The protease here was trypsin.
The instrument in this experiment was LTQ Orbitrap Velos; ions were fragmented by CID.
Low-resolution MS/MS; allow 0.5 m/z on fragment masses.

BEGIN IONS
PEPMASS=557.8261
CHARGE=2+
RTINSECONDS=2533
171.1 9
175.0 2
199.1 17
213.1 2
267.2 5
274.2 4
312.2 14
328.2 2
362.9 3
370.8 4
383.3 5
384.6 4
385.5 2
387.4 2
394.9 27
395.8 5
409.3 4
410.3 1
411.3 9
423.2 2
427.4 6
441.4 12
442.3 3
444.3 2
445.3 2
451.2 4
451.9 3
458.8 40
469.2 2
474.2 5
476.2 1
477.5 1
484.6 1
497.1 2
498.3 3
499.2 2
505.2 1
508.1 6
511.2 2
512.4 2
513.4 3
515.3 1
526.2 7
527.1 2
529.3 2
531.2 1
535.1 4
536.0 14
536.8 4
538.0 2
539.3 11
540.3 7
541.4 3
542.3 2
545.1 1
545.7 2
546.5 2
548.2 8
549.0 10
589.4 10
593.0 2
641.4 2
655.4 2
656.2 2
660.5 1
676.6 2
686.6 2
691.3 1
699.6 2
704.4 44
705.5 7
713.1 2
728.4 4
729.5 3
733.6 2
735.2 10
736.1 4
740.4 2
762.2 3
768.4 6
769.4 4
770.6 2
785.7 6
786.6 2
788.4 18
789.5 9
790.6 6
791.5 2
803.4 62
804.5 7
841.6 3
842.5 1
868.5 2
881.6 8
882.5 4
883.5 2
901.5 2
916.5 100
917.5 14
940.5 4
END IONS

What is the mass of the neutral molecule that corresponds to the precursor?
Using (m/z − 1.00728) × 2, the mass is 1113.638 Da.

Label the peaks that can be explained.
274.2 y2; 589.4 y5; 704.4 y6; 803.4 y7; 916.5 y8; 458.8 y8(2+); 199.1 b2; 312.2 b3; 411.3 b4; 641.4 b6; 728.4 b7; 841.6 b8; 940.5 b9; 171.1 a2; 383.3 a4; 549.0 precursor-H2O(2+); 705.5 y6 isotope; 804.5 y7 isotope; 842.5 b8 isotope; 917.5 y8 isotope

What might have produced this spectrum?
VVIVDDSIVR (firm, 99%)